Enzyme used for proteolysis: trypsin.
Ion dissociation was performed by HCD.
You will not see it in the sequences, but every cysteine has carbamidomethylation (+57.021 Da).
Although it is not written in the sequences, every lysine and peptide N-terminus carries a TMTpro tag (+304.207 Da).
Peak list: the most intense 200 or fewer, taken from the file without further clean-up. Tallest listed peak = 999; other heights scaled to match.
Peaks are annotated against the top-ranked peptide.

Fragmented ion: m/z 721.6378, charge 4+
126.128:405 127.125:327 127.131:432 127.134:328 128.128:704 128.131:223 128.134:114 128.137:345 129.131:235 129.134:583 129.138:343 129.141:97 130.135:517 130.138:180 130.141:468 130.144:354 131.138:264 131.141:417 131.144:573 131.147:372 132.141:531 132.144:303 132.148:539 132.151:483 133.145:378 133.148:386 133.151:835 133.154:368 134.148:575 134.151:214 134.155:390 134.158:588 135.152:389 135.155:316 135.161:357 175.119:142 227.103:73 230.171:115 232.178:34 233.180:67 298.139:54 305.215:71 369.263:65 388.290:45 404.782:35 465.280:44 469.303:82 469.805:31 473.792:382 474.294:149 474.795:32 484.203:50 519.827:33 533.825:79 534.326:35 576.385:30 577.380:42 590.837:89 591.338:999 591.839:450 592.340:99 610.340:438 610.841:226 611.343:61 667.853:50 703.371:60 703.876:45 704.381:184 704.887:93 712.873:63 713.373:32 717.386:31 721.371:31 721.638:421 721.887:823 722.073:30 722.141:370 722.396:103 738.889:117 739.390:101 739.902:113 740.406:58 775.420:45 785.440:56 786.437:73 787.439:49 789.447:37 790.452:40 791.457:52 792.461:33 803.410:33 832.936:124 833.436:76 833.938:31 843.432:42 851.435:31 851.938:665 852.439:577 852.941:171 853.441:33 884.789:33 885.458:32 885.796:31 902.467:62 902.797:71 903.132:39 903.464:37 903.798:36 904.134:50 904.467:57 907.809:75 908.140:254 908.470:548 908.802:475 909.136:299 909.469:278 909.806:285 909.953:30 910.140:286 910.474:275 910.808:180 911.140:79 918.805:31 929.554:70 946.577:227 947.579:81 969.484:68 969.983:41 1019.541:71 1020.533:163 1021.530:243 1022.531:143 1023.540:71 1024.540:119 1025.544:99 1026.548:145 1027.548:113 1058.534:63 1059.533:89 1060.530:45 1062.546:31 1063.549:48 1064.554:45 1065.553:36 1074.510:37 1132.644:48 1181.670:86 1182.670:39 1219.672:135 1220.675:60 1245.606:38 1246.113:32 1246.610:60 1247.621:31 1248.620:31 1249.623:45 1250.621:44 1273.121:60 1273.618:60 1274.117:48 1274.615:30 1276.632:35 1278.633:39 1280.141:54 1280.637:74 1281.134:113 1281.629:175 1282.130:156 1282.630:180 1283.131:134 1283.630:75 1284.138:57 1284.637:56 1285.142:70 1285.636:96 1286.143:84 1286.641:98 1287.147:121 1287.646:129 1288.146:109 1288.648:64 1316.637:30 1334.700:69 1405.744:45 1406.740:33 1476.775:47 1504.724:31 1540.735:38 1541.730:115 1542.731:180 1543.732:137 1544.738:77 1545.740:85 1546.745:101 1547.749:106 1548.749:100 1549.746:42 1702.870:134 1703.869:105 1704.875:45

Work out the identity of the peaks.
m/z 175.119: y1 +R
m/z 946.577: y5
m/z 473.792: y5++
m/z 1132.644: y7 +GE
m/z 1219.672: y8 +S
m/z 610.340: y8++
m/z 1334.700: y9 +D
m/z 667.853: y9++
m/z 1405.744: y10 +A
m/z 703.371: y10++
m/z 1476.775: y11 +A
m/z 738.889: y11++
m/z 803.410: y12++ +E
m/z 1702.870: y13 +P
m/z 851.938: y13++
m/z 369.263: b1++ +K
m/z 404.782: b2++ +A
m/z 469.303: b3++ +E
m/z 533.825: b4++ +E
m/z 1181.670: b5 +D
m/z 591.338: b5++
m/z 704.381: b7++ +PE
m/z 775.420: b9++ +AA
m/z 832.936: b10++ +D
m/z 969.484: b13++ +SGE
m/z 929.554: y5-NH3
m/z 465.280: y5-NH3++
m/z 843.432: y13-NH3++
m/z 717.386: precursor-NH3++++
m/z 721.638: precursor++++
m/z 227.103: PE internal
m/z 298.139: PEA internal
m/z 484.203: PEAAD internal
m/z 305.215: intact tag
m/z 126.128: reporter
m/z 127.125: reporter
m/z 127.131: reporter
m/z 127.134: reporter
m/z 128.128: reporter
m/z 128.131: reporter
m/z 128.134: reporter
m/z 128.137: reporter
m/z 129.131: reporter
m/z 129.134: reporter
m/z 129.138: reporter
m/z 129.141: reporter
m/z 130.135: reporter
m/z 130.138: reporter
m/z 130.141: reporter
m/z 130.144: reporter
m/z 131.138: reporter
m/z 131.141: reporter
m/z 131.144: reporter
m/z 131.147: reporter
m/z 132.141: reporter
m/z 132.144: reporter
m/z 132.148: reporter
m/z 132.151: reporter
m/z 133.145: reporter
m/z 133.148: reporter
m/z 133.151: reporter
m/z 133.154: reporter
m/z 134.148: reporter
m/z 134.151: reporter
m/z 134.155: reporter
m/z 134.158: reporter
m/z 135.152: reporter
m/z 135.155: reporter
m/z 135.161: reporter
m/z 469.805: b3++ 13C
m/z 474.294: y5++ 13C
m/z 474.795: y5++ 13C2
m/z 534.326: b4++ 13C
m/z 591.839: b5++ 13C
m/z 592.340: b5++ 13C2
m/z 610.841: y8++ 13C
m/z 611.343: y8++ 13C2
m/z 703.876: y10++ 13C
m/z 704.887: b7++ 13C
m/z 721.887: precursor++++ 13C
m/z 722.141: precursor++++ 13C2
m/z 722.396: precursor++++ 13C3
m/z 739.390: y11++ 13C
m/z 833.436: b10++ 13C
m/z 833.938: b10++ 13C2
m/z 852.439: y13++ 13C
m/z 852.941: y13++ 13C2
m/z 853.441: y13++ 13C3
m/z 947.579: y5 13C
m/z 969.983: b13++ 13C
m/z 1182.670: b5 13C
m/z 1220.675: y8 13C
m/z 1406.740: y10 13C
m/z 1703.869: y13 13C
m/z 1704.875: y13 13C2

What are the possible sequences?
- KAEEDPEAADSGEPQNKR (confidence 99%)

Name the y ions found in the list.
y1, y5, y7, y8, y9, y10, y11, y12 and y13.

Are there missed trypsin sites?
The number of missed sites is 2: after K1 and K17.

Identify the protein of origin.
Telomeric repeat-binding factor 2-interacting protein 1 (TERF2IP, Q9NYB0), residues 212 to 229.